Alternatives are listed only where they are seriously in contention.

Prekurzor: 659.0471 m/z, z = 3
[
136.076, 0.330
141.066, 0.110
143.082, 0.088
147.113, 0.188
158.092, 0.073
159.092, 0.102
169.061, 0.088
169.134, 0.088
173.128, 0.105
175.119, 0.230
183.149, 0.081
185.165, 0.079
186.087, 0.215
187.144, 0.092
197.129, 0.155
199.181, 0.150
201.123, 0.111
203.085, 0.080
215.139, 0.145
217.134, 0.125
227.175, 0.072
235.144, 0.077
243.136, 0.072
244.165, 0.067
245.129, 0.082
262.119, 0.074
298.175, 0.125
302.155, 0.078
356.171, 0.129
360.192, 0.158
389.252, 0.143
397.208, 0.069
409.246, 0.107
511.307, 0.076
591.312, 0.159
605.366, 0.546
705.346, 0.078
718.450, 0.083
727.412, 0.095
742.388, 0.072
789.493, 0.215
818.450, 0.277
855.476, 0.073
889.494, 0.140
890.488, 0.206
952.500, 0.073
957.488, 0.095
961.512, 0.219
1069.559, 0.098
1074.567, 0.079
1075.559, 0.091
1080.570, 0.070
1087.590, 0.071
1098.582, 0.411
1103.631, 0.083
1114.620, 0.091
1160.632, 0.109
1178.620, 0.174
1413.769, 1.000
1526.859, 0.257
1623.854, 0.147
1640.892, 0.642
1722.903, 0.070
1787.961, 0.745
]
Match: LLSYHITTGTVAIPVYVK - 90%
Elemental formula: C94H151N21O25; Calculated mass: 1974.1190 Da; Precursor error: +0.2 ppm; Explained intensity: 19%; Bond coverage: 8 of 17; Protein match: MHD domain-containing protein (NEMVEDRAFT_v1g190793, A7SKH6); Measured neutral mass: 1974.119 Da
Annotation:
136.076,imm. Y
147.113,y1
199.181,a2
227.175,b2
409.246,y3
605.366,y5
718.450,y6
727.412,b6
789.493,y7
1069.559,b10-H2O
1087.590,b10

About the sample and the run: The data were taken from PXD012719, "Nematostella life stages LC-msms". Species of origin: Nematostella vectensis. The proteins underwent trypsin digestion. Spectra were acquired on Q Exactive. Multiply charged fragments may be listed at their singly charged m/z, since the data were charge-deconvoluted.